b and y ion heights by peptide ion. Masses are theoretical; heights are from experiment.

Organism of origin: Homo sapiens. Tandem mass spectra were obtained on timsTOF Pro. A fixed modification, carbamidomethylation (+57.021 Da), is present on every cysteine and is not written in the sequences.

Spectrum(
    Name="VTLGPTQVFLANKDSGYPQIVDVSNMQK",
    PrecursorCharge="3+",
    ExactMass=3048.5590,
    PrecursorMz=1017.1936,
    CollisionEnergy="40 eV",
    peakList=[
    (371.2289,66,"b_4"),
    (629.8267,70,"y_11^2"),
    (697.3879,40,"b_7"),
    (706.3552,55,"y_6"),
    (796.4564,52,"b_8"),
    (920.4506,53,"y_8"),
    (997.4860,100,"y_18^2"),
    (1054.0281,73,"y_19^2"),
    (1127.5623,76,"y_20^2"),
    (1161.5933,42,"y_10"),
    (1222.1470,75,"b_23^2"),
    (1369.7838,7,"b_13"),
    (1421.7094,7,"y_12"),
    (1478.7308,31,"y_13"),
    (1571.8428,56,"b_15")
]
)

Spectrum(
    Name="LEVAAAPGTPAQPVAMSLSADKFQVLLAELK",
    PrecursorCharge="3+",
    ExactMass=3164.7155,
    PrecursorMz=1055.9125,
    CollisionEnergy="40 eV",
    peakList=[
    (243.1339,24,"b_2"),
    (342.2024,31,"b_3"),
    (413.2395,37,"b_4"),
    (484.2766,41,"b_5"),
    (555.3137,100,"b_6"),
    (652.3665,25,"b_7"),
    (652.3846,38,"y_11^2"),
    (686.4447,29,"y_6"),
    (709.3879,3,"b_8"),
    (785.5131,15,"y_7"),
    (810.4356,27,"b_9"),
    (1030.5767,44,"y_19^2"),
    (1178.6509,15,"y_22^2"),
    (1229.1747,31,"y_23^2"),
    (1257.6854,44,"y_24^2"),
    (1306.2118,25,"y_25^2")
]
)

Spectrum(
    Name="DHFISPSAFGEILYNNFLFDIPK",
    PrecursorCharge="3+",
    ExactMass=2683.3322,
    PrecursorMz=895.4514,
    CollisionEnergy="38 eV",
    peakList=[
    (400.1616,27,"b_3"),
    (472.2766,37,"y_4"),
    (513.2456,45,"b_4"),
    (530.2484,27,"b_10^2"),
    (594.7697,93,"b_11^2"),
    (600.2776,63,"b_5"),
    (619.3450,60,"y_5"),
    (651.3117,63,"b_12^2"),
    (732.4291,46,"y_6"),
    (784.3624,19,"b_7"),
    (789.3854,43,"b_14^2"),
    (855.3995,100,"b_8"),
    (879.4975,32,"y_7"),
    (976.9625,95,"b_17^2"),
    (1002.4680,19,"b_9"),
    (1059.4894,37,"b_10"),
    (1086.5542,60,"y_19^2"),
    (1107.5834,29,"y_9"),
    (1188.5320,47,"b_11"),
    (1270.6466,13,"y_10"),
    (1383.7307,49,"y_11")
]
)

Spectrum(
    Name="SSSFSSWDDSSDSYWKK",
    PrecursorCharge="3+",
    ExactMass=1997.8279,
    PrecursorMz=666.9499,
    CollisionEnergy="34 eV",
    peakList=[
    (262.1034,52,"b_3"),
    (275.2078,64,"y_2"),
    (409.1718,61,"b_4"),
    (583.2358,41,"b_6"),
    (624.3504,32,"y_4"),
    (708.8069,99,"y_11^2"),
    (711.3824,84,"y_5"),
    (752.3230,60,"y_12^2"),
    (795.8390,100,"y_13^2"),
    (869.3732,90,"y_14^2"),
    (912.8892,63,"y_15^2"),
    (956.4052,61,"y_16^2"),
    (1000.4734,41,"y_8"),
    (1115.5004,35,"y_9"),
    (1503.6387,29,"y_12")
]
)